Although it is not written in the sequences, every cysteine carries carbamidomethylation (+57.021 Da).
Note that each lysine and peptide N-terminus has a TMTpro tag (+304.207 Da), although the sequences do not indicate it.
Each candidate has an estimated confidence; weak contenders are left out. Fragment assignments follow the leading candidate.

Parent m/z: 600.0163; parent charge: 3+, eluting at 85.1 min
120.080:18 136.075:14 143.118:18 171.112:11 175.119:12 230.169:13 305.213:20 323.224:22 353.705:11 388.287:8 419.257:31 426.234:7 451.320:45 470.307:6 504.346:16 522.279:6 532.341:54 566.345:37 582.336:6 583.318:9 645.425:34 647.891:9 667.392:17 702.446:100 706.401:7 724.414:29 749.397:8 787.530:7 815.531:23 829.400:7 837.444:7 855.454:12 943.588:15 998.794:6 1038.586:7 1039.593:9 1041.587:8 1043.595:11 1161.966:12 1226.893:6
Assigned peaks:
451.32  y1 +K
566.35  y2 +N[Deamidated]
667.39  y3 +T
724.41  y4 +G
855.45  y5 +M
419.26  b1 +N
532.34  b2 +I
645.43  b3 +I
702.45  b4 +G
815.53  b5 +L
943.59  b6 +Q
706.40  y4-18
353.71  y4-18^2
837.44  y5-18
504.35  a2
787.53  a5
143.12  internal IG-28
171.11  internal IG
305.21  tag ion
Best hit: NIIGLQMGTN[Deamidated]K, very strong, 99%
Formula: C66[13C]14H138N16[15N]4O23S
Calculated mass: 1797.0316 Da
Mass error: -2.5 ppm
Intensity explained: 71%
Bond coverage: 10 of 10
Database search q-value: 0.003
Species: Homo sapiens
Neutral mass: 1797.027 Da

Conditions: The sample originates from Homo sapiens. Cleavage enzyme: trypsin. Instrument = Orbitrap Exploris 480; fragmentation = HCD.